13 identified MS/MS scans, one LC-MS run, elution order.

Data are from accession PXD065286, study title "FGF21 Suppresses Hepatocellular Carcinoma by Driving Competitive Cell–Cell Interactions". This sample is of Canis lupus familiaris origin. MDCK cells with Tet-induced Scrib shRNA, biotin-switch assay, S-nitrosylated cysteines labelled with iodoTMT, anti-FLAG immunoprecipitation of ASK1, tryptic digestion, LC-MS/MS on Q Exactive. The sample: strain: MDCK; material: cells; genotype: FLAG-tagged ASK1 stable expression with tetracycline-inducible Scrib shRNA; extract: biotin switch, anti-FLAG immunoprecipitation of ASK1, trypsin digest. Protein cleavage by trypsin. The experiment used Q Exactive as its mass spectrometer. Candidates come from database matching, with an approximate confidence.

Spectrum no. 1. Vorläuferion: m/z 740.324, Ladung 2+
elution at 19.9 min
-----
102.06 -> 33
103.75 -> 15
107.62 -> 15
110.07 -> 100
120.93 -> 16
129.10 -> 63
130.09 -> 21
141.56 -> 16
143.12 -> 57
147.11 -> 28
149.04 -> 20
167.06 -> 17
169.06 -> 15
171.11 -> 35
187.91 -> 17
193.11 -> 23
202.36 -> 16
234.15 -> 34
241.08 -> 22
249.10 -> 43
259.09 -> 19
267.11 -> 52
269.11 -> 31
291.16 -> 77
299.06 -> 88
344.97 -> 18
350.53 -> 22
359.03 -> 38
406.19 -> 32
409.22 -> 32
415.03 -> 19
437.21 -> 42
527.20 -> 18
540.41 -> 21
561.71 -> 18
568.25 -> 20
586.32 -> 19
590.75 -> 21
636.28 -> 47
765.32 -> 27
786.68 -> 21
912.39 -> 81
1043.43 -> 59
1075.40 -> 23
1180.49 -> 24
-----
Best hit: AVEHMFETEDGSK
How sure: 0.99
Other candidates: -
Modifications: none
Matched intensity: 65%
Taxon: Canis lupus
Observed mass: 1478.633 Da
Explained peaks: 110.07: Imm-H; 912.39: y(8); 291.16: y(3); 129.10: y(1)-H2O; 1043.43: y(9); 143.12: a(2); 267.11: int. EH; 636.28: y(6); 249.10: int. EH-H2O; 437.21: b(4); 171.11: b(2); 234.15: y(2); 102.06: Imm-E; 406.19: y(4); 409.22: a(4); 269.11: int. HM; 147.11: y(1); 765.32: y(7); 1180.49: y(10); 130.09: y(1)-NH3; 590.75: y(10)++; 568.25: b(5)

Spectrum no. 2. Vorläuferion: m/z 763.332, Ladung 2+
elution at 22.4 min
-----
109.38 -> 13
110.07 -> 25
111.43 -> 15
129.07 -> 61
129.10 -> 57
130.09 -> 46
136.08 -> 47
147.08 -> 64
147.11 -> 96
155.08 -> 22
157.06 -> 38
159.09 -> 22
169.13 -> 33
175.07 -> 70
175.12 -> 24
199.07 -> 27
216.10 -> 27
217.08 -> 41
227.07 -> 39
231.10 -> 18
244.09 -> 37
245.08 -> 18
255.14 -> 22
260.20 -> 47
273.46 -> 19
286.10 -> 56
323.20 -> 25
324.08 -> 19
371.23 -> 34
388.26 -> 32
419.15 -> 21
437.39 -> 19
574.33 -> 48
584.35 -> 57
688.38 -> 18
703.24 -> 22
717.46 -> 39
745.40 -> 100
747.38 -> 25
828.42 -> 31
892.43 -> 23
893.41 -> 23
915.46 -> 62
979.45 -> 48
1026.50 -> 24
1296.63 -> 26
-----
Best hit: SSEDQSM(+15.99)GNWQIK
How sure: 0.99
Other candidates: -
Modifications: oxidation on M7
Matched intensity: 64%
Taxon: Canis lupus
Observed mass: 1524.649 Da
Explained peaks: 745.40: y(6); 147.11: y(1); 175.07: b(2); 147.08: a(2); 915.46: y(8)-CH4SO; 129.10: y(1)-H2O; 286.10: b(3)-H2O; 574.33: y(4); 979.45: y(8); 260.20: y(2); 130.09: y(1)-NH3; 217.08: int. SE; 227.07: int. ED-H2O; 157.06: b(2)-H2O; 244.09: int. DQ; 371.23: y(3)-NH3; 388.26: y(3); 199.07: int. SE-H2O; 216.10: int. QS; 892.43: y(7); 159.09: Imm-W; 419.15: b(4); 688.38: y(5); 245.08: int. ED

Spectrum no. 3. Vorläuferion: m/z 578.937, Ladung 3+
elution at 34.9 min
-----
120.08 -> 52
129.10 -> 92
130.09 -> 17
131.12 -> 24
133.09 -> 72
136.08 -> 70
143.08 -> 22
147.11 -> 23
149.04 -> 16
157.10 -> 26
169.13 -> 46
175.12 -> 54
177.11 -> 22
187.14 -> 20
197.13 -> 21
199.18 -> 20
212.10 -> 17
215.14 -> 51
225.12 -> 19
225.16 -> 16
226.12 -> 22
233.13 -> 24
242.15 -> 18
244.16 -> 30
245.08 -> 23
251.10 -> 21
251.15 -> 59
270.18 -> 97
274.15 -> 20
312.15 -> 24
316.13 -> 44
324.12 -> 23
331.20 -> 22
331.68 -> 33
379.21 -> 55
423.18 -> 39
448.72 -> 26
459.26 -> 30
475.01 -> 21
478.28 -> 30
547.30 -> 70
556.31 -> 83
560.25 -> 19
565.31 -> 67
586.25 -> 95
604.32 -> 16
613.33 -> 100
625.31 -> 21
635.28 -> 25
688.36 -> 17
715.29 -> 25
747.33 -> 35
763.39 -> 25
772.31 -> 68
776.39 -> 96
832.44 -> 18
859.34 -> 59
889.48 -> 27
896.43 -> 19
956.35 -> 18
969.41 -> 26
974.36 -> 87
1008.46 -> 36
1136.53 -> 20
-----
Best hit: LHQVSPVDSGEYVC[+45.9877]R
How sure: 0.90
Other candidates: -
Observed mass: 1733.789 Da
Explained peaks: 586.25: y(4); 974.36: y(8); 136.08: Imm-Y; 547.30: b(5)-H2O; 772.31: y(6); 565.31: b(5); 859.34: y(7); 251.15: b(2); 379.21: b(3); 175.12: y(1); 423.18: y(3); 331.68: b(6)++; 478.28: b(4); 715.29: y(5); 312.15: int. PVD; 324.12: y(2); 274.15: b(5)-H2O++; 956.35: y(8)-H2O

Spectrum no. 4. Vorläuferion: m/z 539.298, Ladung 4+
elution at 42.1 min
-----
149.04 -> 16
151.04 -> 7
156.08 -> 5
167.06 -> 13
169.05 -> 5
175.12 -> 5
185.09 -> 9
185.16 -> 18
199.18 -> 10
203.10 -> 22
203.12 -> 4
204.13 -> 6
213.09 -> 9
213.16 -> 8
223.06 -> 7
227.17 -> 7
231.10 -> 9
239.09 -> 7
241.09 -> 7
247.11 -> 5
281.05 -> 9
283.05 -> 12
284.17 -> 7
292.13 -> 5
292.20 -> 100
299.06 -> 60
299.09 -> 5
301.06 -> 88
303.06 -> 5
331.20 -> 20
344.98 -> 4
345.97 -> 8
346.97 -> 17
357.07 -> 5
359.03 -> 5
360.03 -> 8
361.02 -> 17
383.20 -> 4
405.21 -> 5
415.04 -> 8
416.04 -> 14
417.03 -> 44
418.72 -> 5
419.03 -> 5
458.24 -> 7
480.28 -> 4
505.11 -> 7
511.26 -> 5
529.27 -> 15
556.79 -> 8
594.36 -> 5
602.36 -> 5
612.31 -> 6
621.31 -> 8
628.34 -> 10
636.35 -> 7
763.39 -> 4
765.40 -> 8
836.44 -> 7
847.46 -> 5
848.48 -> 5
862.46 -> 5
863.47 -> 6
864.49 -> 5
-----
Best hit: TENTKKVIQYLAHVASSHK
How sure: 0.90
Other candidates: -
Modifications: none
Matched intensity: 16%
Observed mass: 2153.163 Da
Explained peaks: 203.10: a(2); 529.27: y(5); 628.34: y(6); 213.09: b(2)-H2O; 231.10: b(2); 765.40: y(7); 556.79: y(10)++; 284.17: y(2); 836.44: y(8); 458.24: y(4); 612.31: y(11)-NH3++; 511.26: y(5)-H2O; 418.72: y(8)++; 383.20: y(7)++

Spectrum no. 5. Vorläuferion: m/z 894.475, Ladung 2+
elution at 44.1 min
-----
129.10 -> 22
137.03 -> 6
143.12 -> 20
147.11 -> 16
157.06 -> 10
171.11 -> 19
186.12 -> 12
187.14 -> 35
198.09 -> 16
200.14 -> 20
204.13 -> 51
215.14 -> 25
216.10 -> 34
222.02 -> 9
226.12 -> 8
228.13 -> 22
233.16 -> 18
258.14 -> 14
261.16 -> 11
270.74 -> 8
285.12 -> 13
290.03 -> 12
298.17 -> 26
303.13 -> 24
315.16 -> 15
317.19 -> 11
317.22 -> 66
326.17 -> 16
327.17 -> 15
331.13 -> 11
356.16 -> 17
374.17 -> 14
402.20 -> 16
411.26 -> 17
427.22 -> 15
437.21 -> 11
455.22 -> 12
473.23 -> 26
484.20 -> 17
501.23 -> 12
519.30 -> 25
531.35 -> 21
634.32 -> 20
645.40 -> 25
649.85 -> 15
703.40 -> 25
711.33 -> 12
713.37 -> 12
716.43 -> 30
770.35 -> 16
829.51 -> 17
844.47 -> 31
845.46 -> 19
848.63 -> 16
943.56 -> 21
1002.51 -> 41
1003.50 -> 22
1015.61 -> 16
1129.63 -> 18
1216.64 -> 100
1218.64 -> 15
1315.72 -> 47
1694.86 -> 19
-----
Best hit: VASSQVSDANLANTIIGK
How sure: 0.99
Other candidates: -
Modifications: none
Matched intensity: 61%
Taxon: Canis lupus
Observed mass: 1786.935 Da
Explained peaks: 1216.64: y(12); 317.22: y(3); 204.13: y(2); 1315.72: y(13); 187.14: int. TI-CO; 216.10: int. SQ; 716.43: y(7); 473.23: b(5); 645.40: y(6); 215.14: int. TI; 303.13: int. SSQ; 129.10: y(1)-H2O; 228.13: int. QV; 531.35: y(5); 943.56: y(9); 200.14: int. QV-CO; 143.12: a(2); 171.11: b(2); 1129.63: y(11); 829.51: y(8); 147.11: y(1); 198.09: int. SQ-H2O; 402.20: int. SSQV; 649.85: y(13)-NH3++; 327.17: b(4)-H2O; 315.16: int. SQV; 258.14: b(3); 374.17: int. ASSQ; 285.12: int. SSQ-H2O; 186.12: y(2)-H2O; 455.22: b(5)-H2O

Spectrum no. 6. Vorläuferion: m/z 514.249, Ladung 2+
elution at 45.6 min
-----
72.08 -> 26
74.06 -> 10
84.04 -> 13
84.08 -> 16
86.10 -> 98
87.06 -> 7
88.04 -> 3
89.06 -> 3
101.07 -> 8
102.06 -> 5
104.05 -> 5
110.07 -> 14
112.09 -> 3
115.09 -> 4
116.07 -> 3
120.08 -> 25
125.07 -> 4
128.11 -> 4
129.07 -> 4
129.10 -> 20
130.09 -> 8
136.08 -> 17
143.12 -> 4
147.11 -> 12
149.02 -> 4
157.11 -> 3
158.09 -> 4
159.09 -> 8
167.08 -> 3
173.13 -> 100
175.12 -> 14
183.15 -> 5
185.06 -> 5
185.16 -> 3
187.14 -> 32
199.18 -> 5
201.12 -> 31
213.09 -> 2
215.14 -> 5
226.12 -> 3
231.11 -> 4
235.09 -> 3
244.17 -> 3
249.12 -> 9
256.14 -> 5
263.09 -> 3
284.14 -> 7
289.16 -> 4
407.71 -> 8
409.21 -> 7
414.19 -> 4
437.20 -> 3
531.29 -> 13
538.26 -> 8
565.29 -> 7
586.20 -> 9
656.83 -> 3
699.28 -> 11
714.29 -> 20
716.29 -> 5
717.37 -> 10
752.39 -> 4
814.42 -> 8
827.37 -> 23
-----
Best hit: SILC[+45.9877]C[+45.9877]LRK
How sure: 0.90
Other candidates: -
Observed mass: 1026.483 Da
Explained peaks: 173.13: a(2); 86.10: Imm-L/I; 201.12: b(2); 827.37: y(6); 129.10: y(1)-H2O; 714.29: y(5); 84.08: Imm-K-NH3; 147.11: y(1); 130.09: y(1)-NH3; 565.29: y(4); 414.19: y(6)++; 112.09: Imm-R-NH3; 235.09: int. LC[+45.9877]-CO; 263.09: int. LC[+45.9877]

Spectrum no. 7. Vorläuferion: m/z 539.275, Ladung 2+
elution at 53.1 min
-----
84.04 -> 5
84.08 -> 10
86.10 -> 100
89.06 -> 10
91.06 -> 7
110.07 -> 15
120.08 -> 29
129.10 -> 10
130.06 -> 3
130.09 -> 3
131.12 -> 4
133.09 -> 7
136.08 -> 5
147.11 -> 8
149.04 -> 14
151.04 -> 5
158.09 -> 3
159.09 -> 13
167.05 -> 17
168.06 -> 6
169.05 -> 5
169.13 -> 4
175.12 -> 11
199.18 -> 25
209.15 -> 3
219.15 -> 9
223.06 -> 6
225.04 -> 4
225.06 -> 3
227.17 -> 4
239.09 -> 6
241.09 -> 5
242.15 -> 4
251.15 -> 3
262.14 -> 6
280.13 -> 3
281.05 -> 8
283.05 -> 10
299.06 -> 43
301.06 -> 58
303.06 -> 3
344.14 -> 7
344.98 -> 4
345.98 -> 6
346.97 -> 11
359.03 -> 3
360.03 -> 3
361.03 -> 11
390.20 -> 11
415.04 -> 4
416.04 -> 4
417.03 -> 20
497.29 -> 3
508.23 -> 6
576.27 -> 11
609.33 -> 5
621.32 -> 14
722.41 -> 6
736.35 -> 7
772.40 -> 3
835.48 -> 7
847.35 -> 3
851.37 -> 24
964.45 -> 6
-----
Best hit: ILDDIC[+45.9877]LAR
How sure: 0.90
Other candidates: -
Taxon: Canis lupus
Observed mass: 1076.535 Da
Explained peaks: 86.10: Imm-L/I; 199.18: a(2); 851.37: y(7); 621.32: y(5); 175.12: y(1); 344.14: int. LDD; 736.35: y(6); 964.45: y(8); 508.23: y(4); 227.17: b(2); 158.09: y(1)-NH3

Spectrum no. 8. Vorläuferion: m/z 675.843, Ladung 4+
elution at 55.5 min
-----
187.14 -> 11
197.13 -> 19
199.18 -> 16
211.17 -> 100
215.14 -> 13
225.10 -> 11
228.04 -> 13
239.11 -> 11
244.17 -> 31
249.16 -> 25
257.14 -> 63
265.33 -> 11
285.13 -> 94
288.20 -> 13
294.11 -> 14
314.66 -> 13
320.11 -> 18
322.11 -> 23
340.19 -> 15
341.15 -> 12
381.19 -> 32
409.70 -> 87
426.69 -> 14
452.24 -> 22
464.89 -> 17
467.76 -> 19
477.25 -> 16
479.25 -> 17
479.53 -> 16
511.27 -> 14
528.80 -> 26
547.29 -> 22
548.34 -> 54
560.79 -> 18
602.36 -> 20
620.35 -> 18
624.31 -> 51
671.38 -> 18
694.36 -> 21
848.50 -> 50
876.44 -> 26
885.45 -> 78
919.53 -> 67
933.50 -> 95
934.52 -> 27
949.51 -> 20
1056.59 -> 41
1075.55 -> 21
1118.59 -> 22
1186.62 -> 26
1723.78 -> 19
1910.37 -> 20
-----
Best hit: HFPLEHGLPEEQTEHAFVNVLTR
How sure: 0.90
Other candidates: -
Modifications: none
Matched intensity: 46%
Observed mass: 2699.343 Da
Explained peaks: 285.13: b(2); 409.70: b(7)++; 885.45: y(15)++; 919.53: y(8); 257.14: a(2); 624.31: b(5); 848.50: y(7); 1056.59: y(9); 381.19: b(6)++; 528.80: y(9)++; 876.44: y(15)-H2O++; 602.36: y(5); 197.13: int. LT-H2O; 477.25: int. PLEH; 340.19: int. PLE; 215.14: int. LT; 187.14: int. LT-CO

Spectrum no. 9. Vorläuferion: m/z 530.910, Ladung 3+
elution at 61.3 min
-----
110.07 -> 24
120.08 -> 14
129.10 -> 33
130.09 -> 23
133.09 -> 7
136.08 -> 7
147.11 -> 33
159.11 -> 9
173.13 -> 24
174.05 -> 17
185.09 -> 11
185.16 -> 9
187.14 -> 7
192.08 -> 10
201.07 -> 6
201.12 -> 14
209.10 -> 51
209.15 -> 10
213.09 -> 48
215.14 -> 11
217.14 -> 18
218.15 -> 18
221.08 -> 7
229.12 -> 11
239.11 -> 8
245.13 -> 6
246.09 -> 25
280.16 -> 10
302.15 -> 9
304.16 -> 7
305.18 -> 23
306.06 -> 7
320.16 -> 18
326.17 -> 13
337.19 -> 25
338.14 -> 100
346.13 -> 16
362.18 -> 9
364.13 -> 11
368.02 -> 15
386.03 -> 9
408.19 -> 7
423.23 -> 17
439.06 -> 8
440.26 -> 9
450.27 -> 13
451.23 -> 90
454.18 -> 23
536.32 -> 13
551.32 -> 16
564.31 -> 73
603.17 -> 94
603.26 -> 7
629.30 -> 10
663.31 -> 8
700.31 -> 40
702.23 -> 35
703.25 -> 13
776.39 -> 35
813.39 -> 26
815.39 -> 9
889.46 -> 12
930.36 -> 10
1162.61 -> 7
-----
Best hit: AHEILPDLVC[+45.9877]C[+45.9877]SAK
How sure: 0.90
Other candidates: -
Observed mass: 1589.708 Da
Explained peaks: 338.14: b(3); 603.17: y(5); 451.23: b(4); 564.31: b(5); 209.10: b(2); 213.09: int. PD; 776.39: b(7); 129.10: y(1)-H2O; 147.11: y(1); 110.07: Imm-H; 130.09: y(1)-NH3; 305.18: y(3); 454.18: y(4); 218.15: y(2); 423.23: a(4); 368.02: int. C[+45.9877]C[+45.9877]S-H2O; 201.12: y(2)-NH3; 326.17: int. LPD; 185.09: int. PD-CO; 229.12: int. DL; 930.36: y(8); 386.03: int. C[+45.9877]C[+45.9877]S

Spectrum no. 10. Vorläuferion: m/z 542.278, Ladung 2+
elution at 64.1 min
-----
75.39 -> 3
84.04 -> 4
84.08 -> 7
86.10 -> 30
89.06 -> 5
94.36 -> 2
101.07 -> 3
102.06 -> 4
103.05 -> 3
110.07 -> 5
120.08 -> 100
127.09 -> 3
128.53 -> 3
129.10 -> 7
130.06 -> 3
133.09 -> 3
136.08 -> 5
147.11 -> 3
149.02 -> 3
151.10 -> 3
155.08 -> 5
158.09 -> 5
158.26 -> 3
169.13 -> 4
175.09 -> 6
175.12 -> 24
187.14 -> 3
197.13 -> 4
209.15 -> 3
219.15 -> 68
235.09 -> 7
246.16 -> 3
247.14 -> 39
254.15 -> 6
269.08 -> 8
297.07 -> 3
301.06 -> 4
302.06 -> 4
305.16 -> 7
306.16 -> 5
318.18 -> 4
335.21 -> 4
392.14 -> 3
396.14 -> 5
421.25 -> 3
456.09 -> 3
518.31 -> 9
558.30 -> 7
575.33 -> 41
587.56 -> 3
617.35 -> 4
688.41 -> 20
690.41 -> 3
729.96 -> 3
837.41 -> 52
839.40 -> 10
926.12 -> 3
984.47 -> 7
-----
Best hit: VFC[+45.9877]IGPVFR
How sure: 0.90
Other candidates: -
Observed mass: 1082.541 Da
Explained peaks: 120.08: Imm-F; 219.15: a(2); 837.41: y(7); 575.33: y(5); 247.14: b(2); 86.10: Imm-L/I; 175.12: y(1); 688.41: y(6); 518.31: y(4); 269.08: int. FC[+45.9877]-CO; 558.30: y(5)-NH3; 305.16: y(2)-NH3; 984.47: y(8); 254.15: int. GPV; 158.09: y(1)-NH3; 396.14: b(3); 155.08: int. GP; 197.13: int. PV; 169.13: int. PV-CO; 127.09: int. GP-CO; 421.25: y(3); 297.07: int. FC[+45.9877]

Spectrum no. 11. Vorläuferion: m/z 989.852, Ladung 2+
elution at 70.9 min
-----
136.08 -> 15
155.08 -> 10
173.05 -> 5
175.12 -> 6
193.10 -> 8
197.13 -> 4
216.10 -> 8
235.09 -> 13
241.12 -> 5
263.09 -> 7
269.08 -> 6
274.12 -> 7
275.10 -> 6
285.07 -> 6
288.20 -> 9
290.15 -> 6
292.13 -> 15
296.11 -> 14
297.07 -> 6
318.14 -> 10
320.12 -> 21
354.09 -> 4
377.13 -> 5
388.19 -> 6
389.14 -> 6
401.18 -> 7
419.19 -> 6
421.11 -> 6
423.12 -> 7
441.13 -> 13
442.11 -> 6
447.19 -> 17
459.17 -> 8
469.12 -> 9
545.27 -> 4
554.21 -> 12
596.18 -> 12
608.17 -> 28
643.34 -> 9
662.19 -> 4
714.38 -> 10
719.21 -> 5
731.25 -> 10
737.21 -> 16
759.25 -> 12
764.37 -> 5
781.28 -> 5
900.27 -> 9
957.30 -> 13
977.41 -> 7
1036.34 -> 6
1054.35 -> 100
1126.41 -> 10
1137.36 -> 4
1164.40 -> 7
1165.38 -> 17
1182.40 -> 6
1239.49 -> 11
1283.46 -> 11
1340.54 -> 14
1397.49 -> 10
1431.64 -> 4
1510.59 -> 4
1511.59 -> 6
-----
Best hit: C[+45.9877]DMDGATLC[+45.9877]NC[+45.9877]APEELR
How sure: 0.90
Other candidates: -
Taxon: Canis lupus
Observed mass: 1977.689 Da
Explained peaks: 1340.54: y(11); 1239.49: y(10); 1126.41: y(9); 714.38: y(6); 643.34: y(5); 288.20: y(2); 977.41: y(8); 175.12: y(1)

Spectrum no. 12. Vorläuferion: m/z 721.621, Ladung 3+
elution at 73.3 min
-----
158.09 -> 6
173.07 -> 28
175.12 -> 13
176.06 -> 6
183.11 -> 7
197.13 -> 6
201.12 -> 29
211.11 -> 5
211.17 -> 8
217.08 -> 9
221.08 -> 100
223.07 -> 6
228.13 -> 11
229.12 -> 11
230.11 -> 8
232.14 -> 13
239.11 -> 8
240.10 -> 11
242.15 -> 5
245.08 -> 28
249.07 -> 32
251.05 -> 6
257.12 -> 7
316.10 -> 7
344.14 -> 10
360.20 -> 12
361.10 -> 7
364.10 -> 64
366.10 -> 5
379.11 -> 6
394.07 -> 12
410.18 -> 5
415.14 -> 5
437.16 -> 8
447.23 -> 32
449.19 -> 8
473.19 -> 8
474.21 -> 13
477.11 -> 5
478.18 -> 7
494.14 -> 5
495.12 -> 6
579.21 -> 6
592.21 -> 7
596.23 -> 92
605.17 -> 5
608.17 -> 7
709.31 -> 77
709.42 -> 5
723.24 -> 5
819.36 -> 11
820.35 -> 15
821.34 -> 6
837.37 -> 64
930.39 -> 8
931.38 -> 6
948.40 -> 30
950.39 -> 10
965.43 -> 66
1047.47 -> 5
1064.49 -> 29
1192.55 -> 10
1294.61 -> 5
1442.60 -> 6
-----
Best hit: C[+45.9877]VDIDEC[+45.9877]TQVQQLC[+45.9877]SQGR
How sure: 0.90
Other candidates: -
Observed mass: 2161.841 Da
Explained peaks: 221.08: a(2); 596.23: y(5); 709.31: y(6); 965.43: y(8); 364.10: b(3); 837.37: y(7); 249.07: b(2); 447.23: y(4); 948.40: y(8)-NH3; 1064.49: y(9); 201.12: int. DI-CO; 245.08: int. DE; 232.14: y(2); 474.21: y(8)-H2O++; 175.12: y(1); 394.07: int. DEC[+45.9877]; 360.20: y(3); 228.13: int. QV; 819.36: y(7)-H2O; 229.12: int. DI; 344.14: int. DID; 1192.55: y(10); 217.08: int. DE-CO; 230.11: int. TQ; 473.19: int. DIDE; 257.12: int. QQ; 592.21: b(5); 361.10: int. C[+45.9877]TQ-H2O; 251.05: int. C[+45.9877]T; 1442.60: y(12); 158.09: y(1)-NH3; 379.11: int. C[+45.9877]TQ; 495.12: int. DEC[+45.9877]T; 1047.47: y(9)-NH3; 410.18: y(7)-H2O++; 242.15: int. QL

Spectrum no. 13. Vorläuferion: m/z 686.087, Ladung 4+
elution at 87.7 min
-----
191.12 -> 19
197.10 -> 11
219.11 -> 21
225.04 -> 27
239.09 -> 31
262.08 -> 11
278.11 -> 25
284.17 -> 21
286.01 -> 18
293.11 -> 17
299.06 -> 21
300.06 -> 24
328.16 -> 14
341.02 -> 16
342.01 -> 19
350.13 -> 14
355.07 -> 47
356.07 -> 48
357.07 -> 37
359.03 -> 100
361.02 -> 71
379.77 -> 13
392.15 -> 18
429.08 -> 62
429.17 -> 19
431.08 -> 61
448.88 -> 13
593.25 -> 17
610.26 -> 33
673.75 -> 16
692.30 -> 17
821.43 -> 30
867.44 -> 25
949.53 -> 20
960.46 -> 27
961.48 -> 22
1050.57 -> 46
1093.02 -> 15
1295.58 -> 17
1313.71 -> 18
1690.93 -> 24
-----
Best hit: AFYNNVLGEYEEYVTKLFNYHK
How sure: 0.90
Other candidates: -
Modifications: none
Matched intensity: 24%
Observed mass: 2740.319 Da
Explained peaks: 1050.57: y(8); 610.26: b(5); 821.43: y(6); 960.46: y(15)++; 284.17: y(2); 219.11: b(2); 949.53: y(7); 191.12: a(2); 392.15: int. YNN; 692.30: b(6)-NH3; 350.13: int. GEY